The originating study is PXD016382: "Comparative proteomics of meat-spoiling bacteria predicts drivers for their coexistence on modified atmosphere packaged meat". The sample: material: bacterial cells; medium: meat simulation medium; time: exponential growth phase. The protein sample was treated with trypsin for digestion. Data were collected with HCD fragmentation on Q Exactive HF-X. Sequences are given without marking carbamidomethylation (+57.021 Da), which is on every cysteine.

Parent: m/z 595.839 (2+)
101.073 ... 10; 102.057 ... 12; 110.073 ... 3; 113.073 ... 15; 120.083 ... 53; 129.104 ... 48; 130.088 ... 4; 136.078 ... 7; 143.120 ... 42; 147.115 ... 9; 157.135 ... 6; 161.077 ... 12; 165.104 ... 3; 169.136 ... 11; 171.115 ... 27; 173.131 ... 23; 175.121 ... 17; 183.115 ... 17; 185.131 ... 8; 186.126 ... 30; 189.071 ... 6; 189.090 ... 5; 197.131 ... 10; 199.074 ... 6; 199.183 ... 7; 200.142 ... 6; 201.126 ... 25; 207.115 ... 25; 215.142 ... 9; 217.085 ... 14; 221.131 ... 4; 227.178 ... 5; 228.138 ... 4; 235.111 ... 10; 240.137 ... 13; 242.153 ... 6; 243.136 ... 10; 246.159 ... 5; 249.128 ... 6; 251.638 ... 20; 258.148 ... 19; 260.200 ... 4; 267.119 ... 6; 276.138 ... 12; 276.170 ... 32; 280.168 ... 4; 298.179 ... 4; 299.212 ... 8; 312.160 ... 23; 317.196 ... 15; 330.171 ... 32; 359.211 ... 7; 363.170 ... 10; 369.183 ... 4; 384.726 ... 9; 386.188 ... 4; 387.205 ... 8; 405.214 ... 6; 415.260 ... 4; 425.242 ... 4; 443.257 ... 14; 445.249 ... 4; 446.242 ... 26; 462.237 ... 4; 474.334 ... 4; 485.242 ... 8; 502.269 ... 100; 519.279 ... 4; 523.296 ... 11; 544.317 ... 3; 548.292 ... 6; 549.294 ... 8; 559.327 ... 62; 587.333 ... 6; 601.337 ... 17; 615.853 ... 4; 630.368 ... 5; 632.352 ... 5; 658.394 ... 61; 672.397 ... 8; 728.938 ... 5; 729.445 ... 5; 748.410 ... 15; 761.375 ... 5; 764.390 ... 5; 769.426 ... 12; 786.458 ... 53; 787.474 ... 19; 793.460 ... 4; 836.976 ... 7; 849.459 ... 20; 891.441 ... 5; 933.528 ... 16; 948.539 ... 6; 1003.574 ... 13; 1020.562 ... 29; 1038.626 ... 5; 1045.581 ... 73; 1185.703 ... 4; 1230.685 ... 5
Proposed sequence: GLSFQVIEAAR
Posterior probability: 0.99
Other contenders: -
Mods: none | Formula: C53H87N15O16 | Calculated mass: 1189.6455 Da | Share of listed intensity explained: 52% | Backbone bonds with an ion: 9 of 10 | Source protein: DegV family protein (CKN69_10285, A0A5F0MLK1) | Species: Carnobacterium divergens | Observed mass: 1189.663 Da | Order not shown by the fragments: G1-L2
Fragment assignments: 101.073 Q immonium; 102.057 E immonium; 120.083 F immonium; 143.120 a2; 171.115 b2; 173.131 int. LS-CO; 175.121 y1; 183.115 int. LS-H2O; 200.142 int. QV-CO; 201.126 int. LS; 207.115 int. SF-CO; 215.142 int. IE-CO; 228.138 int. QV; 235.111 int. SF; 240.137 b3-H2O; 243.136 int. IE; 246.159 y2; 258.148 b3; 276.138 int. FQ; 280.168 y5 2+; 317.196 y3; 363.170 int. SFQ; 384.726 y7-H2O 2+; 387.205 b4-H2O; 446.242 y4; 502.269 y9-NH3 2+; 559.327 y5; 632.352 b6; 658.394 y6; 769.426 y7-NH3; 786.458 y7; 933.528 y8; 1020.562 y9